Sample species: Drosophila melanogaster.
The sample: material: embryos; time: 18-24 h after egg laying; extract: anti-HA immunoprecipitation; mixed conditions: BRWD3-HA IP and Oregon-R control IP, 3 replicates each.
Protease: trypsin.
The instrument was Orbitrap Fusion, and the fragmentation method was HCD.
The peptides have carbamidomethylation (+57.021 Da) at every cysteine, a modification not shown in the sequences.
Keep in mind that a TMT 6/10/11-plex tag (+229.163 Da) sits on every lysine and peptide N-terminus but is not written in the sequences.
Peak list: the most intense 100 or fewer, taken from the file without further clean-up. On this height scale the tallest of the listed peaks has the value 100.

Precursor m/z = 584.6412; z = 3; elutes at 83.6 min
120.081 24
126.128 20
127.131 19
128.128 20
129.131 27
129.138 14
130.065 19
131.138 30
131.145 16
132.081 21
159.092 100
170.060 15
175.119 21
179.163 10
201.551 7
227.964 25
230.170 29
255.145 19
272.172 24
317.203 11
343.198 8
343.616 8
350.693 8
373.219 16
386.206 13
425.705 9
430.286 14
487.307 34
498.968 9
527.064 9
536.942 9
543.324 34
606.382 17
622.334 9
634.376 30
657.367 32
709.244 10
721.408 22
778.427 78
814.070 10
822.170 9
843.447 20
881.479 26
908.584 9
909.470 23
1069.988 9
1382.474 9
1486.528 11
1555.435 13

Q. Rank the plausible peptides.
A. SLGFSGMWNGLTPR
Estimated confidence: secure

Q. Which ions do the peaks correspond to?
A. y1 = 175.12, y2 = 272.17, y3 = 373.22, y5 = 543.32, y6 = 657.37, y7 = 843.45, b1 = 317.20, b2 = 430.29, b3 = 487.31, b4 = 634.38, b5 = 721.41, b6 = 778.43, b7 = 909.47, y2-NH3 = 255.15, a4 = 606.38, a7 = 881.48, NGLT internal = 386.21, imm(F) = 120.08, imm(W) = 159.09, intact tag = 230.17, reporter = 126.13, reporter = 127.13, reporter = 128.13, reporter = 129.13, reporter = 129.14, reporter = 131.14, reporter = 131.15

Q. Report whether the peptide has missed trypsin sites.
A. None.

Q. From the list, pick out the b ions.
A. b1, b2, b3, b4, b5, b6 and b7.